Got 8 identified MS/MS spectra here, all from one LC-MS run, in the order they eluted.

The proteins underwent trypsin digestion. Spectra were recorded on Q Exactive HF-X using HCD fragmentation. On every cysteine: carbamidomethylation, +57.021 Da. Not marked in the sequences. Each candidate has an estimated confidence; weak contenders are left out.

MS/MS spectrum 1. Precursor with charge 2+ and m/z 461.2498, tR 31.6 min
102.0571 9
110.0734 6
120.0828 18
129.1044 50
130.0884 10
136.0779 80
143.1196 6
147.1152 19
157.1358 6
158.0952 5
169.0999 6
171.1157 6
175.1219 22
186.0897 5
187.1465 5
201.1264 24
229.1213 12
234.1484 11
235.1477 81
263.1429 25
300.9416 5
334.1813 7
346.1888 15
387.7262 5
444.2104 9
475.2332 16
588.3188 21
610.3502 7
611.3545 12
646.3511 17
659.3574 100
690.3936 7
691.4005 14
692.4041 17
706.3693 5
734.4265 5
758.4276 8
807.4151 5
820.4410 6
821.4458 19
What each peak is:
175.1219 y1 +R
346.1888 y3 +GN
475.2332 y4 +E
588.3188 y5 +L
659.3574 y6 +A
758.4276 y7 +V
263.1429 b2 +YV
334.1813 b3 +A
158.0952 y1-NH3
235.1477 a2
143.1196 internal VA-CO
171.1157 internal VA
102.0571 imm E
136.0779 imm Y
Peptide: YVALEGNR, 99%

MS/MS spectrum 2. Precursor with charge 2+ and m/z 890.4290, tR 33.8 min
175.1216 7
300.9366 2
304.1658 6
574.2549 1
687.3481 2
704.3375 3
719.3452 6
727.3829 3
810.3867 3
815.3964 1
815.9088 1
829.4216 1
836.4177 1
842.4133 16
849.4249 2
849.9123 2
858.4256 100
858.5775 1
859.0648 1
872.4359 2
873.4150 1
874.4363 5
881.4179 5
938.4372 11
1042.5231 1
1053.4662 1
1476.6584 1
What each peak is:
175.1216 y1 +R
304.1658 y2 +E
938.4372 y8
1053.4662 y9 +D
719.3452 y12++ +RVE
727.3829 b6
842.4133 b7 +D
1042.5231 b9 +SI
874.4363 y8-CH4SO
687.3481 y12-CH4SO++
858.4256 precursor-CH4SO++
881.4179 precursor-H2O++
Peptide: LNDRVEDSIGTM(ox)EER, 90%

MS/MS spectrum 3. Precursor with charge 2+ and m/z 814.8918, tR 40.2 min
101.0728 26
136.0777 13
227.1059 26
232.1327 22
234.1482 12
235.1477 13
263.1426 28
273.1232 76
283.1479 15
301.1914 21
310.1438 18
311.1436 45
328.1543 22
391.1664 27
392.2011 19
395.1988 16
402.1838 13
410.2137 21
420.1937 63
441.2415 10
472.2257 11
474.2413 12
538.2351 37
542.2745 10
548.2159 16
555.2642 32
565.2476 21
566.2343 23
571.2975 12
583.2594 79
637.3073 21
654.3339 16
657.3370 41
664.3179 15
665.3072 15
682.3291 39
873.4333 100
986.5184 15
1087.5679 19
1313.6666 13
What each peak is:
234.1482 y2 +SK
873.4333 y7
986.5184 y8 +L
1087.5679 y9 +T
1313.6666 y11 +PE
657.3370 y11++
101.0728 imm Q
Peptide: EGEPETLPNNWQSK, 90%

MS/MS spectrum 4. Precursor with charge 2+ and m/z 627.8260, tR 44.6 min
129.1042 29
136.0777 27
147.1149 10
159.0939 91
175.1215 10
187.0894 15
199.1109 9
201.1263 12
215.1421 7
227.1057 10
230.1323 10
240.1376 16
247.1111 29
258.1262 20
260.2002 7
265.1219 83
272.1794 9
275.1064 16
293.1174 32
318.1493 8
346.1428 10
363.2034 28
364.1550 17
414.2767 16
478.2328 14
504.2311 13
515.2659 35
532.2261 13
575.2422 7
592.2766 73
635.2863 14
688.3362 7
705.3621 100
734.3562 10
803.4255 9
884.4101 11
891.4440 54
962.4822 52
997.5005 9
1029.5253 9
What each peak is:
147.1149 y1 +K
260.2002 y2 +I
884.4101 y7
997.5005 y8 +L
240.1376 b2-H2O
Peptide: EKLAMFCDIK, 90%

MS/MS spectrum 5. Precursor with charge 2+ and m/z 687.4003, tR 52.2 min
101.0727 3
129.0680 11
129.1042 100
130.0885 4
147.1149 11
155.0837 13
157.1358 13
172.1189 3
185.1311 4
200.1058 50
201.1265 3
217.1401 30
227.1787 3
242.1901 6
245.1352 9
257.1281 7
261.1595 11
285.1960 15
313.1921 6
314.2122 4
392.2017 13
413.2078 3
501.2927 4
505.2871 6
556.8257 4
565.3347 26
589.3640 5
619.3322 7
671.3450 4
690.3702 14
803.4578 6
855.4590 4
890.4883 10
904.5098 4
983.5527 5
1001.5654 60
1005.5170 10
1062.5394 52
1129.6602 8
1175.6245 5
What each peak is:
147.1149 y1 +K
589.3640 y5
904.5098 y8 +SID
1001.5654 y9 +P
1129.6602 y10 +K
565.3347 y10++
245.1352 b2 +MI
129.1042 y1-H2O
130.0885 y1-NH3
983.5527 y9-H2O
556.8257 y10-NH3++
217.1401 a2
314.2122 internal SLL
413.2078 internal PSID
Peptide: MIKPSIDSLLEK, 90%
Looks chimeric with: GAAIGDSLANIMNK, charge 2, m/z 687.87; its peaks: b2 129.0680, b3 200.1058, y2 261.1595, b4 313.1921, y3 392.2017, y4 505.2871, y5 619.3322, y6 690.3702, y7 803.4578, y8 890.4883, y9 1005.5170, y10 1062.5394, y11 1175.6245

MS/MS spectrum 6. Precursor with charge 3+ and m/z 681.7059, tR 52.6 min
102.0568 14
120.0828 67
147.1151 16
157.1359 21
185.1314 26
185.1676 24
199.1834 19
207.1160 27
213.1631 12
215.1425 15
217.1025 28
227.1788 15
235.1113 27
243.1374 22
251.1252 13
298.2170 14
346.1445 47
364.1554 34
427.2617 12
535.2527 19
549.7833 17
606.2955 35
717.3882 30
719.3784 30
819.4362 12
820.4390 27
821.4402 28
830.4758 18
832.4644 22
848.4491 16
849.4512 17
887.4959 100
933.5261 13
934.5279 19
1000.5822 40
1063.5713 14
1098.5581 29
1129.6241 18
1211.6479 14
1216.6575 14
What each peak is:
535.2527 y5
606.2955 y6 +A
719.3784 y7 +I
832.4644 y8 +I
227.1788 b2 +LI
1098.5581 b9
549.7833 b9++
1211.6479 b10 +I
199.1834 a2
298.2170 internal IIA
102.0568 imm E
Peptide: LIERDDINEIIIATDSGR, 90%
Looks chimeric with: FSELGLDENVLK, charge 2, m/z 682.37; its peaks: y1 147.1151, b2 235.1113, b3 364.1554, y6 717.3882, y7 830.4758, y8 887.4959, y9 1000.5822, y10 1129.6241, y11 1216.6575

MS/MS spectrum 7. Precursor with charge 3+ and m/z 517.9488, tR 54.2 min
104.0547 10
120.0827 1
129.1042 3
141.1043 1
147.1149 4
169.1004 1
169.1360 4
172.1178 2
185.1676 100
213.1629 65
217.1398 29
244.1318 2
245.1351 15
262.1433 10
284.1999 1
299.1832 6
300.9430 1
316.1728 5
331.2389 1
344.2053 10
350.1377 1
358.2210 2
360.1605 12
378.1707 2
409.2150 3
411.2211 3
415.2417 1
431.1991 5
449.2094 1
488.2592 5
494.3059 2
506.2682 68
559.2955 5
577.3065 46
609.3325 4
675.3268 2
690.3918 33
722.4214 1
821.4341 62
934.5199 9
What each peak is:
147.1149 y1 +K
331.2389 y3 +AL
494.3059 y4 +Y
609.3325 y5 +D
722.4214 y6 +I
488.2592 b4
129.1042 y1-H2O
104.0547 imm M
Peptide: MKDLIDNIDYALK, 90%
Looks chimeric with: VLMIAPFDK, charge 2, m/z 517.30; its peaks: b2 213.1629, y2 262.1433, b3 344.2053, y3 409.2150, y4 506.2682, y5 577.3065, y6 690.3918, y7 821.4341, y8 934.5199

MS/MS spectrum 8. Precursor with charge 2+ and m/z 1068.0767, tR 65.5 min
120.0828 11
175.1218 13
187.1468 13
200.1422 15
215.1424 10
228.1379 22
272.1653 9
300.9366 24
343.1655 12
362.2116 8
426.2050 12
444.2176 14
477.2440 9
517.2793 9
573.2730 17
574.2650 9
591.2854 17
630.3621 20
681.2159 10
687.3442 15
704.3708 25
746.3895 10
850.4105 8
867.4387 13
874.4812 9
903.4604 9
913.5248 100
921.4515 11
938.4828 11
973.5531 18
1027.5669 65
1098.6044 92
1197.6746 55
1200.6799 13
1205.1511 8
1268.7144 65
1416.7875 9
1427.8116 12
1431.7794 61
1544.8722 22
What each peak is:
175.1218 y1 +R
517.2793 y4 +NVE
630.3621 y5 +L
913.5248 y8 +PSV
1027.5669 y9 +N
1098.6044 y10 +A
1197.6746 y11 +V
1268.7144 y12 +A
1431.7794 y13 +Y
1544.8722 y14 +L
228.1379 b2 +NL
343.1655 b3 +D
444.2176 b4 +T
591.2854 b5 +F
704.3708 b6 +L
867.4387 b7 +Y
938.4828 b8 +A
426.2050 b4-H2O
573.2730 b5-H2O
574.2650 b5-NH3
687.3442 b6-NH3
850.4105 b7-NH3
921.4515 b8-NH3
200.1422 a2
362.2116 internal TFL
477.2440 internal LDTF
120.0828 imm F
Peptide: NLDTFLYAVANPSVLNVER, 99%